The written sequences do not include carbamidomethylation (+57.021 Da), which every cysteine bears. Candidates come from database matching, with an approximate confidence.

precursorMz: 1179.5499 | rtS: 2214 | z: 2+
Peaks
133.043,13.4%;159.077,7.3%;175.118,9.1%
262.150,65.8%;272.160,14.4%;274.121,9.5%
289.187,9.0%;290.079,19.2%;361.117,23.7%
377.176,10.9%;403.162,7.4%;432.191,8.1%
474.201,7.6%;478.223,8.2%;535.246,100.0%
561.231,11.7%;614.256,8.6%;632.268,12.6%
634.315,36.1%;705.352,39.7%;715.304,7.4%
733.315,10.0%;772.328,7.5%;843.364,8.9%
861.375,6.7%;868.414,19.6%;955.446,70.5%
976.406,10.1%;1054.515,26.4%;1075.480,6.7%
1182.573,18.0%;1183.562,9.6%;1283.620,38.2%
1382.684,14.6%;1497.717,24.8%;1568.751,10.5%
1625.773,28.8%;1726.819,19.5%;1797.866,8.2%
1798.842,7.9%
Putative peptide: SALCEATGADVTQVSYAVGTDSR
Confidence: 99%
Other contenders: nothing close
PTMs: only the fixed ones
Formula: C96H156N28O39S
Share of listed intensity explained: 97%
Backbone bonds with an ion: 21 of 22
Specificity: one end was not made by the enzyme
Order taken from the database: S1-A2
Annotated peaks:
y(1)	175.12
y(2)	262.15
y(3)	377.18
y(4)	478.22
y(5)	535.25
y(6)	634.32
y(7)	705.35
y(8)	868.41
y(9)	955.45
y(10)	1054.52
y(11)	1182.57
y(12)	1283.62
y(13)	1382.68
y(14)	1497.72
y(15)	1568.75
y(16)	1625.77
y(17)	1726.82
y(18)	1797.87
b(2)	159.08
b(3)	272.16
b(4)	432.19
b(5)	561.23
b(6)	632.27
b(7)	733.32
b(9)	861.38
b(10)	976.41
b(11)	1075.48
b(6)-H2O	614.26
b(7)-H2O	715.30
b(8)-H2O	772.33
b(9)-H2O	843.36
LC internal	274.12
CE internal	290.08
CEA internal	361.12
LCE internal	403.16
ALCE internal	474.20
immonium C(cam)	133.04

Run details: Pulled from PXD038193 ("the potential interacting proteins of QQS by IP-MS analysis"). The sample originates from Arabidopsis thaliana. Experimental condition: material: anthers; time: flower stage 12-15; genotype: wild type; extract: anti-FLAG immunoprecipitation. The proteins were cleaved with trypsin. The mass spectrometer used was LTQ, with HCD as the fragmentation method.